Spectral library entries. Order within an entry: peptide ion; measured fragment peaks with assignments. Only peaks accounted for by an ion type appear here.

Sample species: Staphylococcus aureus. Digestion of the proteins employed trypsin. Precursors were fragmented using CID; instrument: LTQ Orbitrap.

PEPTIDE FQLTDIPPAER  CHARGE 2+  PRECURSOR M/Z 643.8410
259.108; 2 <b(2)-NH3> / 276.134; 15 <b(2)> / 389.219; 7 <b(3)> / 472.254; 4 <y(4)> / 490.266; 4 <b(4)> / 569.304; 100 <y(5)> / 587.282; 3 <b(5)-H2O> / 605.293; 9 <b(5)> / 634.836; 13 <prec-H2O²⁺> / 682.388; 12 <y(6)> /
690.380; 3 <a(6)> / 700.367; 11 <b(6)-H2O> / 718.377; 54 <b(6)> / 797.415; 13 <y(7)> / 815.428; 2 <b(7)> / 898.462; 22 <y(8)> / 1011.546; 37 <y(9)> / 1112.559; 1 <b(10)>
Confidence: very high